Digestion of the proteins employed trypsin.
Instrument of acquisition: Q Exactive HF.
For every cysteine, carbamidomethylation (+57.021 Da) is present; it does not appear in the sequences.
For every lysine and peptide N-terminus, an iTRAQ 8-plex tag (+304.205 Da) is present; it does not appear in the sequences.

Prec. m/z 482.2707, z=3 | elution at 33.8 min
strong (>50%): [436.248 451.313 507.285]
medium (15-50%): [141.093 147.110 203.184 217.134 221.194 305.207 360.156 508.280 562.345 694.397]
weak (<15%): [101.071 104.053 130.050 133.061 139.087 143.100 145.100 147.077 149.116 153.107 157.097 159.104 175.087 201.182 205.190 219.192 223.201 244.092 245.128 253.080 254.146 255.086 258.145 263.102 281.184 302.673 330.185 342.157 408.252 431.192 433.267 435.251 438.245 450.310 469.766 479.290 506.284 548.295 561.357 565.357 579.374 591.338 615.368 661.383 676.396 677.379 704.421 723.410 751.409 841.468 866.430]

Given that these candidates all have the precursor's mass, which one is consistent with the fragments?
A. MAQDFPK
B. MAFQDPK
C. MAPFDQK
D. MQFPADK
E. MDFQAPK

Answer: C
A count of matched b and y ions gives 4 for A, 4 for B, 9 for C, 2 for D and 2 for E.

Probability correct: 99%
Fragment ions: 101.071 (imm Q); 104.053 (imm M); 217.134 (internal-PF-CO); 244.092 (internal-DQ); 245.128 (internal-PF); 263.102 (internal-FD); 305.207 (whole tag); 408.252 (a1); 436.248 (b1); 451.313 (y1); 469.766 (y5++); 479.290 (a2); 507.285 (b2); 562.345 (y2-NH3); 579.374 (y2); 676.396 (y3-H2O); 677.379 (y3-NH3); 694.397 (y3); 723.410 (a4); 751.409 (b4); 841.468 (y4); 866.430 (b5)